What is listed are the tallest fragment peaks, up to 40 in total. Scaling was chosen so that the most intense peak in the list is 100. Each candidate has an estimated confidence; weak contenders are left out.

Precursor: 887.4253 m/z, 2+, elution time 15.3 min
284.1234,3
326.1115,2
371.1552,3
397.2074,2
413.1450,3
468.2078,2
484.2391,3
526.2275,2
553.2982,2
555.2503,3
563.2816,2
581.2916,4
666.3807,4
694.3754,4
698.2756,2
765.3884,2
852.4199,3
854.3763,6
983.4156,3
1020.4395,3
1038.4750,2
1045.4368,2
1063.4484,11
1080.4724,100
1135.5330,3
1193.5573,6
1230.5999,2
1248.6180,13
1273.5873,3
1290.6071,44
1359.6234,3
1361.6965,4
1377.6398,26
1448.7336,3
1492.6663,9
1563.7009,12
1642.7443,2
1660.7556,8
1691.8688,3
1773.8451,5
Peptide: LPADSPIPERGDLSC(triox)R [90%]
Modified residues: trioxidation on C15 | Monoisotopic mass: 1772.8363 Da | Bonds covered: 13 of 15 | From protein: Exostosin-2 (EXT2, Q93063) | Residues: 71-86 | Taxon: Homo sapiens | Neutral mass: 1772.836 Da
Labelled peaks: 326.11 is y2, 413.15 is y3, 526.23 is y4, 698.28 is y6, 854.38 is y7, 983.42 is y8, 1080.47 is y9, 1193.56 is y10, 1290.61 is y11, 1377.64 is y12, 1492.67 is y13, 1563.70 is y14, 1660.76 is y15, 397.21 is b4, 484.24 is b5, 581.29 is b6, 694.38 is b7, 1248.62 is b12, 1361.70 is b13, 1448.73 is b14, 1063.45 is y9-17, 1273.59 is y11-17, 1359.62 is y12-18, 1642.74 is y15-18, 563.28 is b6-18, 1230.60 is b12-18, 553.30 is a6, 666.38 is a7, 1773.85 is precursor, 284.12 is int. PAD, 371.16 is int. PADS, 468.21 is int. PADSP, 555.25 is int. PERGD

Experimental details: The biological source of the sample is Homo sapiens. Sample conditions: strain: FreeStyle 293-F; material: purified recombinant protein complex (EXT1-EXT2); genotype: co-expression of N-terminally truncated EXT1 and EXT2 (His-tagged, secreted); extract: in-gel trypsin digest. The peptides result from digestion with trypsin. Source instrument: Q Exactive.